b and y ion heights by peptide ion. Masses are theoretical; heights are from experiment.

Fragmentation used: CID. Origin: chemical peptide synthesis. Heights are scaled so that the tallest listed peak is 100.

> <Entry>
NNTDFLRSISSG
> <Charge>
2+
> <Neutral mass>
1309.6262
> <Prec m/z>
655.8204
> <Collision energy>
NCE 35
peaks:
- 229.093,10.0 b2
- 250.103,21.0 y3
- 330.141,5.0 b3
- 363.187,2.0 y4
- 445.168,9.0 b4
- 450.219,10.0 y5
- 474.730,3.0 b8²⁺
- 531.272,15.0 b9²⁺
- 541.777,4.0 y10²⁺
- 574.788,60.0 b10²⁺
- 592.236,11.0 b5
- 598.799,6.0 y11²⁺
- 606.321,35.0 y6
- 618.304,23.0 b11²⁺
- 705.320,10.0 b6
- 719.405,18.0 y7
- 861.421,22.0 b7
- 866.473,21.0 y8
- 948.453,13.0 b8
- 981.500,24.0 y9
- 1061.537,100.0 b9
- 1082.548,26.0 y10
- 1148.569,13.0 b10
END

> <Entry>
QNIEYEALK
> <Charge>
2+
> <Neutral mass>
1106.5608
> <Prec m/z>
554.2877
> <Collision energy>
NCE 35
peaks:
- 243.109,14.6 b2
- 260.197,5.5 y2
- 312.174,3.6 y5²⁺
- 331.234,16.4 y3
- 356.193,5.5 b3
- 433.237,14.6 y7²⁺
- 460.277,52.7 y4
- 485.235,3.6 b4
- 623.340,100.0 y5
- 752.383,80.0 y6
- 865.467,21.8 y7
- 961.463,5.5 b8
- 979.509,1.8 y8
END

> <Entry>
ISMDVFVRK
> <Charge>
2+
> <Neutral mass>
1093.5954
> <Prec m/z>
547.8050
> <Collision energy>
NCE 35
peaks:
- 201.123,12.0 b2
- 303.214,10.0 y2
- 324.713,4.0 y5²⁺
- 382.227,4.0 y6²⁺
- 402.282,12.0 y3
- 447.191,26.0 b4
- 447.747,80.0 y7²⁺
- 474.752,3.0 b8²⁺
- 491.263,100.0 y8²⁺
- 648.419,55.0 y5
- 693.328,2.0 b6
- 763.446,39.0 y6
- 792.396,2.0 b7
- 894.487,34.0 y7
- 948.497,12.0 b8
- 981.519,16.0 y8
END

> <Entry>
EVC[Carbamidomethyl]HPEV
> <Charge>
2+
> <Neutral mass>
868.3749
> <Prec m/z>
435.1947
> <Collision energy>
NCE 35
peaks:
- 229.118,16.7 b2
- 247.129,2.8 y2
- 312.134,5.6 b5²⁺
- 321.139,38.9 y5²⁺
- 344.182,47.2 y3
- 370.673,100.0 y6²⁺
- 376.655,16.7 b6²⁺
- 389.149,5.6 b3
- 481.241,91.7 y4
- 526.208,8.3 b4
- 623.261,5.6 b5
- 641.271,69.4 y5
- 752.303,11.1 b6
END

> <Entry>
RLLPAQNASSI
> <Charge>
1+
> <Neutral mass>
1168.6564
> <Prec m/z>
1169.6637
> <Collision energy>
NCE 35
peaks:
- 377.203,2.0 y4
- 383.277,12.0 b3
- 480.329,2.0 b4
- 551.366,22.0 b5
- 619.305,8.0 y6
- 679.425,42.0 b6
- 690.342,3.0 y7
- 787.394,69.0 y8
- 793.468,44.0 b7
- 864.505,31.0 b8
- 900.479,52.0 y9
- 951.537,32.0 b9
- 1013.563,9.0 y10
- 1038.569,100.0 b10
END

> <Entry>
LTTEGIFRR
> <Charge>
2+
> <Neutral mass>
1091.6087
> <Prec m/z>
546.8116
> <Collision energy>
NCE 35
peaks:
- 175.119,21.0 y1
- 215.139,8.0 b2
- 296.190,2.0 y4²⁺
- 316.187,1.0 b3
- 324.701,100.0 y5²⁺
- 331.220,3.0 y2
- 389.222,6.0 y6²⁺
- 439.746,38.0 y7²⁺
- 445.229,3.0 b4
- 459.756,1.0 b8²⁺
- 478.288,8.0 y3
- 490.270,26.0 y8²⁺
- 502.251,4.0 b5
- 591.373,2.0 y4
- 615.335,3.0 b6
- 648.394,21.0 y5
- 777.437,3.0 y6
- 878.484,7.0 y7
- 918.504,30.0 b8
END